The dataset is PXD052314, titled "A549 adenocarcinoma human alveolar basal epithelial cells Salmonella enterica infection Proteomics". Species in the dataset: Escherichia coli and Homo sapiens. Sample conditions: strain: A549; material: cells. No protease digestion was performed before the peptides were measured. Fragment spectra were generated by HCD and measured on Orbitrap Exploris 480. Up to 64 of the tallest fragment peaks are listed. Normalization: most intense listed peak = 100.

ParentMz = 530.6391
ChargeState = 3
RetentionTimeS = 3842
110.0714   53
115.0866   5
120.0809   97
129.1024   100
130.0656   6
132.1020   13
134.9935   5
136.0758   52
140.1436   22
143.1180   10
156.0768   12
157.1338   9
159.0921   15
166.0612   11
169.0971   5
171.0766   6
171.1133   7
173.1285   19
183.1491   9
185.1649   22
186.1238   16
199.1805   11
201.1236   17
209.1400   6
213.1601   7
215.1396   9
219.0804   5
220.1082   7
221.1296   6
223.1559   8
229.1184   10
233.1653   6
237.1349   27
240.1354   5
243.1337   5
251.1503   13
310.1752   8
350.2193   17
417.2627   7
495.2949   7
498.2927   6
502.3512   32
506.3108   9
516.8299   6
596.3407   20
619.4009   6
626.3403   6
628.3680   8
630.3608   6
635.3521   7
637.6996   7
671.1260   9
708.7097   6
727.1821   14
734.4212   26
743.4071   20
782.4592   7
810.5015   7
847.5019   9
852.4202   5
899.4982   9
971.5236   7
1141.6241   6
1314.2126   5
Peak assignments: y2 +KY 310.1752, y4 +GK 495.2949, y5 +T 596.3407, y6 +F 743.4071, y8 +DI 971.5236, y10 +GI 1141.6241, b2 +VH 237.1349, b3 +L 350.2193, b5 +VG 506.3108, b6 +I 619.4009, b7 +D 734.4212, b8 +I 847.5019, a2 209.1400, GI-CO internal 143.1180, GI internal 171.1133, LV-CO internal 185.1649, GK internal 186.1238, ID-CO internal 201.1236, LV internal 213.1601, HL-CO internal 223.1559, ID internal 229.1184, HL internal 251.1503, H immonium 110.0714, F immonium 120.0809, Y immonium 136.0758
Putative peptide: VHLVGIDIFTGKKY
Estimated probability: 99%
Competing matches: none found
Modifications: none | Elemental formula: C76H120N18O19 | Precursor mass error: -1.4 ppm | Bonds covered: 10 of 13 | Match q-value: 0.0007 | Residues whose order the peaks leave open: V1-H2, G11-K12, K13-Y14